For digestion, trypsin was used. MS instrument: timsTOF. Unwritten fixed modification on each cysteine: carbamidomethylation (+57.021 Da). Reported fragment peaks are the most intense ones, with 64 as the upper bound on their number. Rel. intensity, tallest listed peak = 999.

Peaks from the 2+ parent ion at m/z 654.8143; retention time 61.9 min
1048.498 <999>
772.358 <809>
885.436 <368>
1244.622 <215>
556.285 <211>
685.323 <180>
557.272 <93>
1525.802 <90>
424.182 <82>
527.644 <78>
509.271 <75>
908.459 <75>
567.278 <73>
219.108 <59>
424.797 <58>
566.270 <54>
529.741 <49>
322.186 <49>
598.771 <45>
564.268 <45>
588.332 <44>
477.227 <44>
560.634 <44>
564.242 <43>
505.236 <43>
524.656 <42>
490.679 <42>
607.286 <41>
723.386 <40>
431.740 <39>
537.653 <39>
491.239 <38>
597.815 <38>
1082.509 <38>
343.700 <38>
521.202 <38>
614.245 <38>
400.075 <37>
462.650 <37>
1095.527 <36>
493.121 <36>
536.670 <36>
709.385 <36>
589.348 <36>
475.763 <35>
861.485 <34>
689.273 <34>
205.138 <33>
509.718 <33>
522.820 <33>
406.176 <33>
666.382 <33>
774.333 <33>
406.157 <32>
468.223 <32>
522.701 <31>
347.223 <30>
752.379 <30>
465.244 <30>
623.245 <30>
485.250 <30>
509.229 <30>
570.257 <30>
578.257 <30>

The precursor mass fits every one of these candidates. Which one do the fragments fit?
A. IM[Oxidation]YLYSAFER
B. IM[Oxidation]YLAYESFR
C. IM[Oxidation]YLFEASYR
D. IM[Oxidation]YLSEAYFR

Answer: D (IM[Oxidation]YLSEAYFR). A count of matched b and y ions gives 4 for A, 5 for B, 4 for C and 8 for D.

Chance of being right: 99%
Peak labels: y2 322.186 | b3-18 406.176 | b3 424.182 | y3-17 468.223 | y3 485.250 | y4 556.285 | y5 685.323 | y6 772.358 | y7 885.436 | y8 1048.498